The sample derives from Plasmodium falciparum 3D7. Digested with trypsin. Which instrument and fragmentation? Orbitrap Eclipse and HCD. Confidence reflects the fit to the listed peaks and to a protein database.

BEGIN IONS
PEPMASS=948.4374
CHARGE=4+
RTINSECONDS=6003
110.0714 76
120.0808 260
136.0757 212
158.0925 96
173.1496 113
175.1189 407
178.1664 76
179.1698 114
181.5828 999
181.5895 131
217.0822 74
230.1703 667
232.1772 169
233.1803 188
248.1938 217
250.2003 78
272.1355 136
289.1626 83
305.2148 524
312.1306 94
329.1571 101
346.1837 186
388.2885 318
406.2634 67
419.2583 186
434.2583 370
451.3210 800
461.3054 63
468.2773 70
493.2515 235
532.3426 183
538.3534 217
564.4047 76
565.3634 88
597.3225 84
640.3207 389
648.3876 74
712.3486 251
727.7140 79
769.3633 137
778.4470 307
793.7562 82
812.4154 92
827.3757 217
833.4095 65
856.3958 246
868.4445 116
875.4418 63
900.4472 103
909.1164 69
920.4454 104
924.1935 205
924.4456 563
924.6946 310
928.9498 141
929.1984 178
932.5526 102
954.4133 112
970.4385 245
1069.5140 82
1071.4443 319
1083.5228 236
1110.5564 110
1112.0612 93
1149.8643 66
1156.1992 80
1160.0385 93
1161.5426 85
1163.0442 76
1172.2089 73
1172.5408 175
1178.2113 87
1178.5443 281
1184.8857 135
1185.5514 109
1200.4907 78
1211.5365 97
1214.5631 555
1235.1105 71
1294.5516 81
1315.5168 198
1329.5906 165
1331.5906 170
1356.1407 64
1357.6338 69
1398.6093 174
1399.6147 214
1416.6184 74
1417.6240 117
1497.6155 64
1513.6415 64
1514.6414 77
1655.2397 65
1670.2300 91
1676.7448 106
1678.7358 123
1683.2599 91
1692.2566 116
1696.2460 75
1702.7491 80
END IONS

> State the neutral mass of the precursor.
A neutral mass of 3789.720 Da follows from (m/z − 1.00728) × 4.

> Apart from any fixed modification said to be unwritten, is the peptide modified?
Yes. Modification entry: a TMTpro tag on the N-terminus, a TMTpro tag on K9, a TMTpro tag on K10 and phosphorylation on S12.

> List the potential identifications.
(tmtpro)-EYDDEDEDK(tmtpro)K(tmtpro)DS(ph)DMLNSEFFGNR
Chance of being right: 99%
Competing matches: none

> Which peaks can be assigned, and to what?
1214.56	y10
305.21	intact tag
175.12	y1
640.32	y5
434.26	b1
1071.44	b6
120.08	imm F
712.35	b3
856.40	y7
970.44	y8
1083.52	y9
493.25	y4
827.38	b4
1399.61	y12-H3PO4 13C
136.08	imm Y
1315.52	b8
346.18	y3
1398.61	y12-H3PO4
1329.59	y11
769.36	y6
272.14	y2-NH3
329.16	y3-NH3
158.09	y1-NH3
1670.23	y22-H2O^2
597.32	b2
289.16	y2
1200.49	b7
1514.64	y13-H3PO4 13C
406.26	a1
1513.64	y13-H3PO4

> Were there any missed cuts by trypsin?
2, located after K9 and K10.